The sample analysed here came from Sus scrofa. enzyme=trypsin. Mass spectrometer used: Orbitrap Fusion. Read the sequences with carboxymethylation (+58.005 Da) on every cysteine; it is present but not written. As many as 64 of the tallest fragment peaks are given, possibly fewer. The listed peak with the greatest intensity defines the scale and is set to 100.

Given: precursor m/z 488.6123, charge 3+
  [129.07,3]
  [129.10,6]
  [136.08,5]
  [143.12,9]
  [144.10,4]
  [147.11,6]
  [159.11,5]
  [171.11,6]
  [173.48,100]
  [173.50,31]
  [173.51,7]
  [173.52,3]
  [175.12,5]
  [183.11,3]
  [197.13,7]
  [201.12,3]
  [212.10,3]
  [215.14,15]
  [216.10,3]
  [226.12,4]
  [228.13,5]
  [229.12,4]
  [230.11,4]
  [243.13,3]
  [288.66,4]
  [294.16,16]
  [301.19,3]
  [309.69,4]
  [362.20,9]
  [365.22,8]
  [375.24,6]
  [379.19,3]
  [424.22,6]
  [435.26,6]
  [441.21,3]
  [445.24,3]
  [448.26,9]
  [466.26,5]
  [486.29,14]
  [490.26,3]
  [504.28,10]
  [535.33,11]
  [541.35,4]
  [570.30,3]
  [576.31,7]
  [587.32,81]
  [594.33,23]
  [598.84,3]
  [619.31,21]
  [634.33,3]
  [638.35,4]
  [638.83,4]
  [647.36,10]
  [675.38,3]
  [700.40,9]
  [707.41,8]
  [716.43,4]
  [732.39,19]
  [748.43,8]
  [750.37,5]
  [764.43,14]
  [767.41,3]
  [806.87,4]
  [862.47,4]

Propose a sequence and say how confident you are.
{"VAPPGLTQIPQSQK": "confident, 99%"}

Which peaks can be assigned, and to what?
147.11 [y1], 362.20 [y3], 490.26 [y4], 587.32 [y5], 294.16 [y5 2+], 700.40 [y6], 598.84 [y11 2+], 647.36 [y12 2+], 171.11 [b2], 365.22 [b4], 535.33 [b6], 764.43 [b8], 129.10 [y1-H2O], 638.35 [y12-H2O 2+], 143.12 [a2], 441.21 [int. PQSQ], 466.26 [int. PPGLT], 594.33 [int. PPGLTQ]

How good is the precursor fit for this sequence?
Since the calculated m/z is 488.6121, the error works out to +0.5 ppm.

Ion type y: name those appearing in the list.
y1, y3, y4, y5, y6, y11 and y12.

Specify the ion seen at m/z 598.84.
Peak at m/z 598.84, assigned y11 2+: the last 11 residues (PGLTQIPQSQK), charge 2+.

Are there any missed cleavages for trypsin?
Zero missed sites.